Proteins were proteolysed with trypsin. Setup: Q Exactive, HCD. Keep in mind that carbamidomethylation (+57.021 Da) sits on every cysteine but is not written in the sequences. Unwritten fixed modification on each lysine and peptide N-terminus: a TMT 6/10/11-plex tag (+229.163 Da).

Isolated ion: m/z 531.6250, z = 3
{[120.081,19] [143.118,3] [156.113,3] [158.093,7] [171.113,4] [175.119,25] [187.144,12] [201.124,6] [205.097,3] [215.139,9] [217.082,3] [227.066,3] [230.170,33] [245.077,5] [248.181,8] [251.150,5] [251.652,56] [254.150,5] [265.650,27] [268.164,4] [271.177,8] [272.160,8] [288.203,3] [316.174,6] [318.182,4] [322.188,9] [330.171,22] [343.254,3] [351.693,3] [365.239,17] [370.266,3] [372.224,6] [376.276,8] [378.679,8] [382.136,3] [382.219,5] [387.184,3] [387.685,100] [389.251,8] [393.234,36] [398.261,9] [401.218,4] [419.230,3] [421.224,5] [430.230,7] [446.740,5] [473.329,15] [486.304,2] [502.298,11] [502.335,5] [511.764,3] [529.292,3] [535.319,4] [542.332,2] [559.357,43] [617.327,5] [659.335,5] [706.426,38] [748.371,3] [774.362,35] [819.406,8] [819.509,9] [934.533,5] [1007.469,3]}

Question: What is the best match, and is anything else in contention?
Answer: YHEDIFGLTLR, 0.99

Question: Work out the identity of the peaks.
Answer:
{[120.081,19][imm F] [143.118,3][int GL-CO] [156.113,3][unknown] [158.093,7][y1-NH3] [171.113,4][int GL] [175.119,25][y1] [187.144,12][int LT-CO] [201.124,6][unknown] [205.097,3][int FG] [215.139,9][int LT] [217.082,3][int ED-CO] [227.066,3][int ED-H2O] [230.170,33][cleaved tag] [245.077,5][int ED] [248.181,8][unknown] [251.150,5][unknown] [251.652,56][unknown] [254.150,5][int GLT-H2O] [265.650,27][b2^2+] [268.164,4][unknown] [271.177,8][y2-NH3] [272.160,8][int GLT] [288.203,3][y2] [316.174,6][unknown] [318.182,4][int IFG] [322.188,9][unknown] [330.171,22][b3^2+] [343.254,3][unknown] [351.693,3][unknown] [365.239,17][a1] [370.266,3][unknown] [372.224,6][y3-NH3] [376.276,8][unknown] [378.679,8][b4-H2O^2+] [382.136,3][int HED] [382.219,5][unknown] [387.184,3][unknown] [387.685,100][b4^2+] [389.251,8][y3] [393.234,36][b1] [398.261,9][unknown] [401.218,4][unknown] [419.230,3][int FGLT] [421.224,5][unknown] [430.230,7][unknown] [446.740,5][unknown] [473.329,15][unknown] [486.304,2][unknown] [502.298,11][a2] [502.335,5][y4] [511.764,3][unknown] [529.292,3][unknown] [535.319,4][unknown] [542.332,2][y5-NH3] [559.357,43][y5] [617.327,5][unknown] [659.335,5][b3] [706.426,38][y6] [748.371,3][unknown] [774.362,35][b4] [819.406,8][unknown] [819.509,9][y7] [934.533,5][y8] [1007.469,3][unknown]}